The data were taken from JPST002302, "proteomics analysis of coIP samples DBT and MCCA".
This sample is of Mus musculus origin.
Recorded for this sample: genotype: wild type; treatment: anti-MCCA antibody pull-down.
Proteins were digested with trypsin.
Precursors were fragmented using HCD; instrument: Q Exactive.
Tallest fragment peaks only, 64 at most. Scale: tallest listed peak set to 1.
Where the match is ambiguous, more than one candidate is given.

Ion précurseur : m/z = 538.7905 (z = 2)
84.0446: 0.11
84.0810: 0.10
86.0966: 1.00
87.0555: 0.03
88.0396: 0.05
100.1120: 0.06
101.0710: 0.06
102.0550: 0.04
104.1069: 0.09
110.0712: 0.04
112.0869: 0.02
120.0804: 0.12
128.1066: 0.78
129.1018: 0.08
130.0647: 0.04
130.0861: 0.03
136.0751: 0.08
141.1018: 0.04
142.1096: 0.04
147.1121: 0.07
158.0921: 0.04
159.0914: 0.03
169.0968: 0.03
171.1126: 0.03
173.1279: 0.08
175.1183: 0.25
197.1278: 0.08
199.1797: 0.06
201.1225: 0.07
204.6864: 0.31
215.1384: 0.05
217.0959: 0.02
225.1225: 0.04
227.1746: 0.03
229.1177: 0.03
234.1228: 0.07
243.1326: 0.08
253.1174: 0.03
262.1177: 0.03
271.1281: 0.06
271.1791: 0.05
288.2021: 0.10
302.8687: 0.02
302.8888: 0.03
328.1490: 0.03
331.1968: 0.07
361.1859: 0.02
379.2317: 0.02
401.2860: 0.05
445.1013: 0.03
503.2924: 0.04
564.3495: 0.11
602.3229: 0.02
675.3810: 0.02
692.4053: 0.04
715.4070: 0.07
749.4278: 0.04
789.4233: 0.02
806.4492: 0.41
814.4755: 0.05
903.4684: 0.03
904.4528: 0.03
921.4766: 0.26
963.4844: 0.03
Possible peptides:
* (ac)-IDGGQYILR (confidence 80%)
Neutral mass: 1075.566 Da
Annotated peaks: 84.0446 is Imm-Q-NH3; 86.0966 is Imm-L/I; 88.0396 is Imm-D; 101.0710 is Imm-Q; 112.0869 is Imm-R-NH3; 128.1066 is a(1); 136.0751 is Imm-Y; 158.0921 is y(1)-NH3; 175.1183 is y(1); 199.1797 is internal-IL-CO; 227.1746 is internal-IL; 243.1326 is a(2); 253.1174 is b(2)-H2O; 271.1281 is b(2); 271.1791 is y(2)-NH3; 288.2021 is y(2); 328.1490 is b(3); 401.2860 is y(3); 564.3495 is y(4); 675.3810 is y(5)-NH3; 692.4053 is y(5); 749.4278 is y(6); 789.4233 is y(7)-NH3; 806.4492 is y(7); 903.4684 is y(8)-H2O; 904.4528 is y(8)-NH3; 921.4766 is y(8)